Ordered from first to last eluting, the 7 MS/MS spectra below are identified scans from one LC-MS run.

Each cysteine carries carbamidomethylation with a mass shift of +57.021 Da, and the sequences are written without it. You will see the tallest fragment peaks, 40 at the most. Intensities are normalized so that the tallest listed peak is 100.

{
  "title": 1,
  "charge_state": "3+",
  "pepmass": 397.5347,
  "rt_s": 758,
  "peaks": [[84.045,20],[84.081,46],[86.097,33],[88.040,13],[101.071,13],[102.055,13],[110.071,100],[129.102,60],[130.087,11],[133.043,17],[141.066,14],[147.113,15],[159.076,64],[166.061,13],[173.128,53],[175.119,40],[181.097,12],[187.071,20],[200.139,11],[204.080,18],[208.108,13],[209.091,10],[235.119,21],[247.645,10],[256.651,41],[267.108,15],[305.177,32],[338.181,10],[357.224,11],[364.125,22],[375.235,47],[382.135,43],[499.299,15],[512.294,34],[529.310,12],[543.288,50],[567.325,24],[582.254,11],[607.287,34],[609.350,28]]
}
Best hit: TVHEDPHSIR
Reliability: very high
Precursor error: -1.4 ppm
Backbone bonds with an ion: 5 of 9
Matched peaks: 84.045 = Imm-E-H2O; 86.097 = Imm-L/I; 88.040 = Imm-D; 102.055 = Imm-E; 110.071 = Imm-H; 173.128 = a2+; 175.119 = y1+; 235.119 = int. PH; 247.645 = y4-H2O++; 256.651 = y4++; 267.108 = int. HE; 305.177 = y5++; 338.181 = b3+; 357.224 = y3-H2O+; 364.125 = int. HED-H2O; 375.235 = y3+; 382.135 = int. HED; 512.294 = y4+; 582.254 = b5+; 609.350 = y5+

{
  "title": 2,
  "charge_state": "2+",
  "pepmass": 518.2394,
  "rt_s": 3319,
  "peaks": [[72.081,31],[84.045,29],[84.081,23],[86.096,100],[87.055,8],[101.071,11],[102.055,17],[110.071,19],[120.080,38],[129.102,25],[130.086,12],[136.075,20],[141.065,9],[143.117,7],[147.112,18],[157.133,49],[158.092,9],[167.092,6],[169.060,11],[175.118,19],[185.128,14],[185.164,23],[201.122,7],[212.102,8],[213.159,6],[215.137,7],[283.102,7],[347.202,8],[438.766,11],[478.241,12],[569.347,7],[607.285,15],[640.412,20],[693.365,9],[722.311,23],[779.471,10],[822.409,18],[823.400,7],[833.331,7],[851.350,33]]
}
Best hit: ALEDEMTAR
Reliability: high
Precursor error: -5.8 ppm
Backbone bonds with an ion: 6 of 8
Matched peaks: 84.045 = Imm-E-H2O; 86.096 = Imm-L/I; 102.055 = Imm-E; 157.133 = a2+; 158.092 = y1-NH3+; 175.118 = y1+; 185.128 = b2+; 347.202 = y3+; 478.241 = y4+; 607.285 = y5+; 722.311 = y6+; 851.350 = y7+

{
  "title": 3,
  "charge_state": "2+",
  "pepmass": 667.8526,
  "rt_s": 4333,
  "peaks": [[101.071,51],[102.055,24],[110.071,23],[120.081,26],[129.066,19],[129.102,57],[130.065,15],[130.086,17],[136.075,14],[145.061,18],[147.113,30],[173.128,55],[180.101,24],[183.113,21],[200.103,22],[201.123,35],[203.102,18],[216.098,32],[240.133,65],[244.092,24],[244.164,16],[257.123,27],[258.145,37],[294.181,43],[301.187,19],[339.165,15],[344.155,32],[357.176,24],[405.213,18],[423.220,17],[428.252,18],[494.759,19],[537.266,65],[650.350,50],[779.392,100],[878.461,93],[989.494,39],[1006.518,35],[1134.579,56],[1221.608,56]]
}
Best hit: ISGAQVEINEFK
Reliability: very high
Precursor error: +2.1 ppm
Backbone bonds with an ion: 11 of 11
Matched peaks: 101.071 = Imm-Q; 102.055 = Imm-E; 120.081 = Imm-F; 129.066 = int. GA; 129.102 = y1-H2O+; 130.086 = y1-NH3+; 145.061 = int. SG; 147.113 = y1+; 173.128 = a2+; 183.113 = b2-H2O+; 200.103 = int. AQ; 201.123 = b2+; 216.098 = int. SGA; 240.133 = b3-H2O+; 244.092 = int. NE; 257.123 = int. GAQ; 258.145 = b3+; 294.181 = y2+; 339.165 = int. QVE-H2O; 344.155 = int. SGAQ; 357.176 = int. QVE; 405.213 = y3-H2O+; 423.220 = y3+; 494.759 = y8-H2O++; 537.266 = y4+; 650.350 = y5+; 779.392 = y6+; 878.461 = y7+; 989.494 = y8-NH3+; 1006.518 = y8+; 1134.579 = y10+; 1221.608 = y11+

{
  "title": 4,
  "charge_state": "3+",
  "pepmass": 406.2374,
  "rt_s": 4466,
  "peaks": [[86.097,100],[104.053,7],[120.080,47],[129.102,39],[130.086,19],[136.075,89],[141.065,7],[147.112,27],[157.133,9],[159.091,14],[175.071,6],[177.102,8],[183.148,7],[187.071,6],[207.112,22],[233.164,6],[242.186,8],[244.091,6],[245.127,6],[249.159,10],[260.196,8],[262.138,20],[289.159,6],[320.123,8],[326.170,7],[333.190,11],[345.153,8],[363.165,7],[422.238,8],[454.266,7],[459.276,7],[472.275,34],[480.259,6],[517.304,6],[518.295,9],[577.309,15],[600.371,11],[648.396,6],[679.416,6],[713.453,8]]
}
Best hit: IADGFLKPIDK
Reliability: very high
Precursor error: +3.3 ppm
Backbone bonds with an ion: 6 of 10
Matched peaks: 86.097 = Imm-L/I; 120.080 = Imm-F; 129.102 = y1-H2O+; 130.086 = y1-NH3+; 147.112 = y1+; 157.133 = a2+; 187.071 = int. AD; 242.186 = int. LK; 244.091 = int. ADG; 262.138 = y2+; 320.123 = int. DGF; 326.170 = int. PID; 454.266 = y4-H2O+; 459.276 = y8++; 472.275 = y4+; 600.371 = y5+; 713.453 = y6+

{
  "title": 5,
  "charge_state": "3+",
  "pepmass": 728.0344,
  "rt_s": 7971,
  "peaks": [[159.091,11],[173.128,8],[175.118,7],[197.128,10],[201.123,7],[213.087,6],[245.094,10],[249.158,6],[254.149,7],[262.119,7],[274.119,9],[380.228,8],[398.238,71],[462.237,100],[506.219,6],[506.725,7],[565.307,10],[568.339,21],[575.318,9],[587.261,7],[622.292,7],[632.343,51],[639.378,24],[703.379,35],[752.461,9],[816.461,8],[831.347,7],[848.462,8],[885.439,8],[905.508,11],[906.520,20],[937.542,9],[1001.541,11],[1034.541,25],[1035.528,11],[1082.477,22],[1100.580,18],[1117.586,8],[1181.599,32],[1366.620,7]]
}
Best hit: DKDDIFNYAVGGALAGLPM(+15.99)AK
Reliability: high
Precursor error: +1.7 ppm
Backbone bonds with an ion: 9 of 20
Matched peaks: 201.123 = y2-NH3+; 245.094 = int. PM(+15.99); 262.119 = int. FN; 398.238 = y4-CH4SO+; 462.237 = y4+; 506.219 = b8++; 506.725 = b8++ iso1; 568.339 = y6-CH4SO+; 575.318 = y5+; 587.261 = b5+; 632.343 = y6+; 639.378 = y7-CH4SO+; 703.379 = y7+; 752.461 = y8-CH4SO+; 816.461 = y8+; 831.347 = b7-NH3+; 937.542 = y11-CH4SO+; 1001.541 = y11+; 1082.477 = b9+; 1366.620 = b13+

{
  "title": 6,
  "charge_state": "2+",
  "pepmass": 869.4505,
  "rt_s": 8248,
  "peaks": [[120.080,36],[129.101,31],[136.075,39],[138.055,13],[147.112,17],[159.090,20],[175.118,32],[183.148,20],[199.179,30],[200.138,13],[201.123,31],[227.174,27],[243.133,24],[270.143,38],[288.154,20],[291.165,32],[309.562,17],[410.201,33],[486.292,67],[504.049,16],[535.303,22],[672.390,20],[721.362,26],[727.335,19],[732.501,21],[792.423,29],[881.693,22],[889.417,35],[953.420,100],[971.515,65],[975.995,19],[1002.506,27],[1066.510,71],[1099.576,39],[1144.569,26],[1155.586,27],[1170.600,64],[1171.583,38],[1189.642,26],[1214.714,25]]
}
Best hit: SSLLSAILGEM(+15.99)DTISGK
Reliability: high
Precursor error: -0.1 ppm
Backbone bonds with an ion: 5 of 16
Matched peaks: 129.101 = y1-H2O+; 147.112 = y1+; 270.143 = b3-H2O+; 288.154 = b3+; 291.165 = y3+; 672.390 = b7+; 889.417 = y9-CH4SO+; 953.420 = y9+; 1002.506 = y10-CH4SO+; 1066.510 = y10+

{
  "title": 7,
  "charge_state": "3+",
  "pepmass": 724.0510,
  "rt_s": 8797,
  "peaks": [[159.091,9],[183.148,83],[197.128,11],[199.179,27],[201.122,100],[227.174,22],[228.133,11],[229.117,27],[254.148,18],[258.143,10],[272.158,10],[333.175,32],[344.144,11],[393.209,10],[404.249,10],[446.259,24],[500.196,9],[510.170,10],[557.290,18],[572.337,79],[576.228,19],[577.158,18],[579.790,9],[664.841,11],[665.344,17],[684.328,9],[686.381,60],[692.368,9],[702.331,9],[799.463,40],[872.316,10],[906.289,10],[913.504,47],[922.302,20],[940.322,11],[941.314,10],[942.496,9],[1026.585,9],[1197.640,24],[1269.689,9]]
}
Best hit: DLDSSLASLAGNLNINPAASVK
Reliability: high
Precursor error: +1.6 ppm
Backbone bonds with an ion: 10 of 21
Matched peaks: 201.122 = a2+; 228.133 = int. NL; 229.117 = b2+; 254.148 = int. SLA-H2O; 258.143 = int. ASV; 272.158 = int. SLA; 344.144 = b3+; 404.249 = y4+; 500.196 = b5-H2O+; 572.337 = y6+; 686.381 = y7+; 702.331 = b7+; 799.463 = y8+; 913.504 = y9+; 1026.585 = y10+; 1197.640 = y12+

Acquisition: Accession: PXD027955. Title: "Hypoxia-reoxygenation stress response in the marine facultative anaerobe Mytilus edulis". This sample is of Mytilus edulis origin. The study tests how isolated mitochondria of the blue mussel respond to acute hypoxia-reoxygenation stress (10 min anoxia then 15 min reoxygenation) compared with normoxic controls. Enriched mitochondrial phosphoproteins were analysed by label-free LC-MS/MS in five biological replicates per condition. Cleavage enzyme: trypsin. Tandem mass spectra were obtained on Q Exactive.